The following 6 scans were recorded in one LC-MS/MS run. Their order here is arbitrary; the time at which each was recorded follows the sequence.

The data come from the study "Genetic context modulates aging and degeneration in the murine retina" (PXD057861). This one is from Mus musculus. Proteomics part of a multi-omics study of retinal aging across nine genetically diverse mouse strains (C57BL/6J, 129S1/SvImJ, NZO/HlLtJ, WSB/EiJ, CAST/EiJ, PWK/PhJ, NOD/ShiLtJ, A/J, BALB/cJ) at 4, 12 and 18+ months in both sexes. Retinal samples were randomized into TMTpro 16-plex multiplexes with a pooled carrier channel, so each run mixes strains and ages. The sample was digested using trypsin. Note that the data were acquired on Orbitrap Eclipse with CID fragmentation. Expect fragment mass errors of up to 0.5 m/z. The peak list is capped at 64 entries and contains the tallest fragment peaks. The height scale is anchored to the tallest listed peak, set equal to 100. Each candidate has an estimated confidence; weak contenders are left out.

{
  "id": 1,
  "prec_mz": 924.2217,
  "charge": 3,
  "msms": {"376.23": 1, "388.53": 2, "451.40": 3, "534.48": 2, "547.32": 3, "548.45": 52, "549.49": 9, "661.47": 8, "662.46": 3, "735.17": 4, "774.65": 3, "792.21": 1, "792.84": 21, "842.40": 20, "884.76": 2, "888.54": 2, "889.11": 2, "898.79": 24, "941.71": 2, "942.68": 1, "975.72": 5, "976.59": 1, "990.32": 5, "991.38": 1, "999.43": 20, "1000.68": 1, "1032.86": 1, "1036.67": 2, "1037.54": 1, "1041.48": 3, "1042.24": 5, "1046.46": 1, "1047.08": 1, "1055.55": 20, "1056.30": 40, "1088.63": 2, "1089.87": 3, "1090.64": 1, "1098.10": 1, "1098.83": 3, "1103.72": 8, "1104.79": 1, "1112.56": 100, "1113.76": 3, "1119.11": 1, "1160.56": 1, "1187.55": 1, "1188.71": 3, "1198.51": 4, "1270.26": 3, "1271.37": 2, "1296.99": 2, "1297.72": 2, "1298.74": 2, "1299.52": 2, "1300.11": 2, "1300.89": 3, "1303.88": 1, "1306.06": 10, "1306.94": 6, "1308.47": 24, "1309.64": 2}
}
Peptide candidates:
  (tmtpro)-ASASSTNLK(tmtpro)DVLSNLIPK(tmtpro)	99%
Assigned peaks:
451.40,y1
548.45,y2
549.49,y2 isotope
661.47,y3
662.46,y3 isotope
735.17,b9^2
774.65,y4
792.84,b10^2
842.40,b11^2
898.79,b12^2
975.72,y6
976.59,y6 isotope
990.32,b14-H2O^2
999.43,b14^2
1036.67,b8
1037.54,b8 isotope
1055.55,b15^2
1088.63,y7
1112.56,b16^2
1198.51,y17^2
Retention time: 118.2 min

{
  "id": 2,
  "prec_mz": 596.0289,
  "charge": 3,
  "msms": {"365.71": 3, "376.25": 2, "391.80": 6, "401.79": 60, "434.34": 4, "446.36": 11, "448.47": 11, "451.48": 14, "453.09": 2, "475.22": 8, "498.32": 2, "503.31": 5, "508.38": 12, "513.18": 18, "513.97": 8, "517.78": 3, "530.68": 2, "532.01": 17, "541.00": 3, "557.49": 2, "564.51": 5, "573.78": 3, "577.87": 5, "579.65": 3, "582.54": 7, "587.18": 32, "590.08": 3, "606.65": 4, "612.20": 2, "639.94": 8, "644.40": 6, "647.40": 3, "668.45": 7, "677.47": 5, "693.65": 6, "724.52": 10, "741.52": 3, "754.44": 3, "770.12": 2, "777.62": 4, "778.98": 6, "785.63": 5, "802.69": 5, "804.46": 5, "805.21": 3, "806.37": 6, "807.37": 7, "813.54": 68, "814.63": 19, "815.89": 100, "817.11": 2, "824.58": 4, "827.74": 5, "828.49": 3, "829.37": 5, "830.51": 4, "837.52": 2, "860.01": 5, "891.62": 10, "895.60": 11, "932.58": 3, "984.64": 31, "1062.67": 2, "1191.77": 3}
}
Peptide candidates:
  (tmtpro)-RLIDFLESGK(tmtpro)	99%
Assigned peaks:
401.79,b4^2
451.48,y1
475.22,b5^2
508.38,y2
532.01,b6^2
639.94,b8^2
668.45,b9^2
724.52,y4
802.69,b4
837.52,y5
984.64,y6
1062.67,b6
1191.77,b7
Retention time: 98.0 min

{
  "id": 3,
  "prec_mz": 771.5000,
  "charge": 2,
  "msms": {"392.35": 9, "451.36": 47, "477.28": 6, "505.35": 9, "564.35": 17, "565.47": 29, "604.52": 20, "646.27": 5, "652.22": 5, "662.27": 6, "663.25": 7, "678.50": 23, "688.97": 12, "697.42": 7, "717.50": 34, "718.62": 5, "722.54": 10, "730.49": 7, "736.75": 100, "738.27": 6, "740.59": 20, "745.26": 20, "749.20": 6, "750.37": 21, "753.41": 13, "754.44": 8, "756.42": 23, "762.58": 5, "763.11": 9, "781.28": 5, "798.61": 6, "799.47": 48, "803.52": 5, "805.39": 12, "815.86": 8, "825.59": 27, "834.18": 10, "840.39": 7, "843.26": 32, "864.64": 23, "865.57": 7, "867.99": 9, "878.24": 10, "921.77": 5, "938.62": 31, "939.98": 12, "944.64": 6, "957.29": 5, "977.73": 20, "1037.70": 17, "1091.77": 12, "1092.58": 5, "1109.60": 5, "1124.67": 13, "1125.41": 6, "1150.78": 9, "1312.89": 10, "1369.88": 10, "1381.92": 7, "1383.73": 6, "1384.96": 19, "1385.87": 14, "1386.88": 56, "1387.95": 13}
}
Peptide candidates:
  (tmtpro)-SIVLFLNK(tmtpro)	99%
Assigned peaks:
392.35,b1
451.36,y1
477.28,a2
505.35,b2
565.47,y2
604.52,b3
678.50,y3
717.50,b4
718.62,b4 isotope
762.58,parent-H2O^2
825.59,y4
864.64,b5
865.57,b5 isotope
921.77,y5-NH3
938.62,y5
977.73,b6
1037.70,y6
1091.77,b7
1092.58,b7 isotope
1150.78,y7
Retention time: 109.6 min

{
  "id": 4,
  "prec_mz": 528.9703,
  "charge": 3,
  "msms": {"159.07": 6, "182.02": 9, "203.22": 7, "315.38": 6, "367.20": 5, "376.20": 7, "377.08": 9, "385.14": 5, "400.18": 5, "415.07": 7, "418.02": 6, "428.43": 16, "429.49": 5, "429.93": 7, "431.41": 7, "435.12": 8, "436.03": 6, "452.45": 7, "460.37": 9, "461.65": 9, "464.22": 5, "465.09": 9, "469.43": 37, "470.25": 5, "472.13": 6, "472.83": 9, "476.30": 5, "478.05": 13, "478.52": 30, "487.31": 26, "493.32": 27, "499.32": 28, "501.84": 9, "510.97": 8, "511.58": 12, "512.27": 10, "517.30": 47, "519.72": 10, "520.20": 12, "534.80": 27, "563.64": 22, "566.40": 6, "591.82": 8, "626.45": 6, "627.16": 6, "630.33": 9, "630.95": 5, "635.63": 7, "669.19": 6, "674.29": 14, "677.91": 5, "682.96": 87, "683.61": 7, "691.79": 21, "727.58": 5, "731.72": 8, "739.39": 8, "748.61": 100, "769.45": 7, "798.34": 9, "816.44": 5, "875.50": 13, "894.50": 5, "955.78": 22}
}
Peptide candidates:
  (tmtpro)-LYSTWIGGSILA	99%
Assigned peaks:
159.07,immonium W
203.22,y2
460.37,y5
478.52,b5^2
517.30,y6
534.80,b6^2
563.64,b7^2
591.82,b8^2
630.33,y7
635.63,b9^2
682.96,b10-H2O^2
691.79,b10^2
748.61,b11^2
769.45,b4
816.44,y8
Retention time: 142.6 min

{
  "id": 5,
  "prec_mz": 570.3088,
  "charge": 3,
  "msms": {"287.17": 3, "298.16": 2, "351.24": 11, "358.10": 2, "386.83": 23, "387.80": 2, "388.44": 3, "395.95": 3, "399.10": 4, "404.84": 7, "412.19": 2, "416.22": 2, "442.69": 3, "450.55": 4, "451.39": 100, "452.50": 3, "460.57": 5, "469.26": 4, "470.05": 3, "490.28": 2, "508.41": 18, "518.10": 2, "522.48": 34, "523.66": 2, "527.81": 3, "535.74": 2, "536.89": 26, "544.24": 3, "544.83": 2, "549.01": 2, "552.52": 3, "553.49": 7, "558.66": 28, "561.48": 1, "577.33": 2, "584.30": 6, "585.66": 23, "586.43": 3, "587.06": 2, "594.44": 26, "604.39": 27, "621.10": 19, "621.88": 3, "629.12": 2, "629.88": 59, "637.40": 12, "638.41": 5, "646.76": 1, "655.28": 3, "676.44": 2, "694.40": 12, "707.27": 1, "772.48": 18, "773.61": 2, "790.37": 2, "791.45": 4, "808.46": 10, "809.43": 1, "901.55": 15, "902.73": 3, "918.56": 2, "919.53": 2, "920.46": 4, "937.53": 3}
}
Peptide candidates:
  (tmtpro)-ANNPAENGDAK(tmtpro)	99%
Assigned peaks:
351.24,b4^2
386.83,b5^2
404.84,y5^2
451.39,y1
452.50,y1 isotope
469.26,y6^2
508.41,b7^2
522.48,y2
523.66,y2 isotope
536.89,b8^2
553.49,y8^2
594.44,b9^2
604.39,b3
621.10,b10-H2O^2
629.88,b10^2
637.40,y3
638.41,y3 isotope
676.44,y4-H2O
694.40,y4
772.48,b5
773.61,b5 isotope
791.45,y5-NH3
808.46,y5
809.43,y5 isotope
901.55,b6
902.73,b6 isotope
937.53,y6
Retention time: 37.1 min

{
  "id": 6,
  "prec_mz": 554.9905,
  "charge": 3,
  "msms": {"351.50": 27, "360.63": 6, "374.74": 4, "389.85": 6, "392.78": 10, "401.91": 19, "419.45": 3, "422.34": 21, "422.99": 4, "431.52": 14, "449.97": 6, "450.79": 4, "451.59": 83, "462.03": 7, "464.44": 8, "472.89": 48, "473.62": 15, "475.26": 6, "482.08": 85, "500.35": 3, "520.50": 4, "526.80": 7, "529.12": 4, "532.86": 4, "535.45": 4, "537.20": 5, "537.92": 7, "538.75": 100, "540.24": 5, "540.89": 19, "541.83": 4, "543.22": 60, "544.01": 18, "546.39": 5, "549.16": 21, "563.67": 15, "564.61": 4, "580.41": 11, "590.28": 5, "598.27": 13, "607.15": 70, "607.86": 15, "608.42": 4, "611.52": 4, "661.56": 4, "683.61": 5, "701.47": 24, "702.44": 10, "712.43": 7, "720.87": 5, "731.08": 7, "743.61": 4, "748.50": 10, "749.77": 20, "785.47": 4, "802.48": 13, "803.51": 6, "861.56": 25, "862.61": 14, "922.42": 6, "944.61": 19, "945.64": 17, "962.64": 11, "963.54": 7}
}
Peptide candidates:
  (tmtpro)-IENSLTYSK(tmtpro)	99%
Assigned peaks:
351.50,y3^2
374.74,b4^2
392.78,y4-H2O^2
401.91,y4^2
422.34,b5-H2O^2
431.52,b5^2
472.89,b6-H2O^2
482.08,b6^2
549.16,parent-H2O^3
563.67,b7^2
607.15,b8^2
661.56,b3
701.47,y3
702.44,y3 isotope
748.50,b4
802.48,y4
803.51,y4 isotope
861.56,b5
862.61,b5 isotope
944.61,b6-H2O
962.64,b6
963.54,b6 isotope
Retention time: 71.9 min